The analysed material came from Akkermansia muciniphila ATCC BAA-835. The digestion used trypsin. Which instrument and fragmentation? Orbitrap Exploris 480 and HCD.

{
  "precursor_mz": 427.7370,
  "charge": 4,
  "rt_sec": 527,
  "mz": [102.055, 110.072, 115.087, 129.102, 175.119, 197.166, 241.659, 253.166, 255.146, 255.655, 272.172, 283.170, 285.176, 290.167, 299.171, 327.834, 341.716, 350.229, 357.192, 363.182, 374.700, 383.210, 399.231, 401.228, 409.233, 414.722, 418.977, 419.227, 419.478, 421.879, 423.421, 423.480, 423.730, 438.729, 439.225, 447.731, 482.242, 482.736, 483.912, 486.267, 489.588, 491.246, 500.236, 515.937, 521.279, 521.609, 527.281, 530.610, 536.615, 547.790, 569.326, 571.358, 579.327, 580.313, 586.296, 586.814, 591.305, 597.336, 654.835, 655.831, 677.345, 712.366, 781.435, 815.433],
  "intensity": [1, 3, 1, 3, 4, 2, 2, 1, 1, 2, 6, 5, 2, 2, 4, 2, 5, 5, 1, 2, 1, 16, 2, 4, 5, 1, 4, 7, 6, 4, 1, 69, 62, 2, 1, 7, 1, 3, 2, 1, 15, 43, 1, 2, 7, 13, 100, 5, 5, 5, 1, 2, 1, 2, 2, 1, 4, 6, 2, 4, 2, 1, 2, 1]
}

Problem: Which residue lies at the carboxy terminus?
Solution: Arginine, written R.

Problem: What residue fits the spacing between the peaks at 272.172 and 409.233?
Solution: Measured gap 137.061 versus residue mass 137.059: a match to histidine (H).

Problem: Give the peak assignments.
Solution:
ion	m/z
y1	175.119
y2	272.172
y3	409.233
y4^2+	283.170
y6^2+	383.210
y7^2+	447.731
y8^2+	491.246
y8^3+	327.834
y9^2+	547.790
y10^2+	591.305
y11^2+	655.831
y12^3+	489.588
y13^3+	527.281
y2-NH3	255.146
y5-NH3	677.345
y6-NH3^2+	374.700
y7-H2O^2+	438.729
y8-H2O^2+	482.242
y8-NH3^2+	482.736
b4-NH3^2+	255.655
b5-NH3	597.336
b5-NH3^2+	299.171
b7-NH3^2+	399.231
p-NH3^4+	423.480
internal-IRES	486.267
immonium E	102.055
immonium H	110.072
p-NH3^4+ 13C	423.730

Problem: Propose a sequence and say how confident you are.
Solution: KIRESLSEAERHPR (99%)